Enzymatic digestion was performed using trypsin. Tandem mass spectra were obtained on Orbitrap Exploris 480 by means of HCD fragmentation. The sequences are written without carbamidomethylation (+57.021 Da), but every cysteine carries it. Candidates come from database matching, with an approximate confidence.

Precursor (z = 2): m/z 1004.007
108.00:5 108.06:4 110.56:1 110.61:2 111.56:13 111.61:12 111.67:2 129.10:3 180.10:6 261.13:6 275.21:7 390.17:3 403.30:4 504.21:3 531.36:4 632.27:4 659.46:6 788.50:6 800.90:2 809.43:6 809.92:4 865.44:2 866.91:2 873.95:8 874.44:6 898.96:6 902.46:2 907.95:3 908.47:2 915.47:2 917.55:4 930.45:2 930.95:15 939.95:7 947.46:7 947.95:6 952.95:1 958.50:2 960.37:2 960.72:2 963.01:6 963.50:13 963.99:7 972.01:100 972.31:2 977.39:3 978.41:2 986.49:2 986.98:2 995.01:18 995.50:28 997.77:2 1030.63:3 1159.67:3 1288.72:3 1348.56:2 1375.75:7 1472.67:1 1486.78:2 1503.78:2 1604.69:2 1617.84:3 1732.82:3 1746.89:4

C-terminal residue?
Lysine, K.

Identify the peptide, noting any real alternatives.
1. IM[Oxidation]ENQSEELEEKQKKK: 0.99

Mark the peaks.
129.10 -> y1-H2O+, 261.13 -> b2+, 275.21 -> y2+, 390.17 -> b3+, 403.30 -> y3+, 504.21 -> b4+, 531.36 -> y4+, 632.27 -> b5+, 659.46 -> y5+, 788.50 -> y6+, 800.90 -> y13-NH3++, 809.43 -> y13++, 865.44 -> y14-NH3++, 866.91 -> b14++, 873.95 -> y14++, 915.47 -> y15-CH4SO++, 917.55 -> y7+, 930.95 -> b15++, 947.46 -> y15++, 960.37 -> b8-NH3+, 972.01 -> parent-CH4SO++, 977.39 -> b8+, 995.01 -> parent-H2O++, 995.50 -> parent-NH3++, 1030.63 -> y8+, 1159.67 -> y9+, 1288.72 -> y10+, 1348.56 -> b11+, 1375.75 -> y11+, 1486.78 -> y12-NH3+, 1604.69 -> b13+, 1617.84 -> y13+, 1732.82 -> b14+, 1746.89 -> y14+